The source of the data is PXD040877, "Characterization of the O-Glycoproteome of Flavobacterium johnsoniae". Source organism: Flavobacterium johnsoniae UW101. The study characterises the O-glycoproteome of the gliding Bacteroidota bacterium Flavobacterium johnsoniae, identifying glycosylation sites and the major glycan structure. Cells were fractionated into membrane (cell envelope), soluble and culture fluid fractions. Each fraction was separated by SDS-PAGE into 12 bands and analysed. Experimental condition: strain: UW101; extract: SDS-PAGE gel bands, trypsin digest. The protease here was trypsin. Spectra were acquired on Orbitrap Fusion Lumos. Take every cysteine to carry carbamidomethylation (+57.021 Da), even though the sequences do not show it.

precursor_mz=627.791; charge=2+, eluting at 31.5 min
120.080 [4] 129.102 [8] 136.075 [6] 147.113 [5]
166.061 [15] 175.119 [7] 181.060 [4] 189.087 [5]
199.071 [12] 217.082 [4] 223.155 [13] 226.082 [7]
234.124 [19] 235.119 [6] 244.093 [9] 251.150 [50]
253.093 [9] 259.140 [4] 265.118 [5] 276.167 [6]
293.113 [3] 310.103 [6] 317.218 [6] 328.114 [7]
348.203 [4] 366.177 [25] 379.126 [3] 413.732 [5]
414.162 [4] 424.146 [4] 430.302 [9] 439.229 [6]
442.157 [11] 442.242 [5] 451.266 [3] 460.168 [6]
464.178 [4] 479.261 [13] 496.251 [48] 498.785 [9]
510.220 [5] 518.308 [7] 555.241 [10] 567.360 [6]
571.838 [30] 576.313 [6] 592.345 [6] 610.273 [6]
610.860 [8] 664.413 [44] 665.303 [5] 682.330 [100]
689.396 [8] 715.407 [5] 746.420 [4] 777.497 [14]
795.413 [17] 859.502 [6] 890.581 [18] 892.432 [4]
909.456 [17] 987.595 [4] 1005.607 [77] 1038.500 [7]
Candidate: ESENIWGYTR
Conf.: 0.99
Modified residues: none | Theoretical neutral mass: 1253.5677 Da | Matched intensity: 36% | Bonds covered: 8 of 9 | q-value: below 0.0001 | Neutral mass: 1253.567 Da
Explained peaks:
mz,ion
175.119,y1
276.167,y2
439.229,y3
496.251,y4
682.330,y5
795.413,y6
909.456,y7
1038.500,y8
217.082,b2
460.168,b4
259.140,y2-NH3
665.303,y5-NH3
892.432,y7-NH3
199.071,b2-H2O
328.114,b3-H2O
442.157,b4-H2O
555.241,b5-H2O
189.087,a2
136.075,imm Y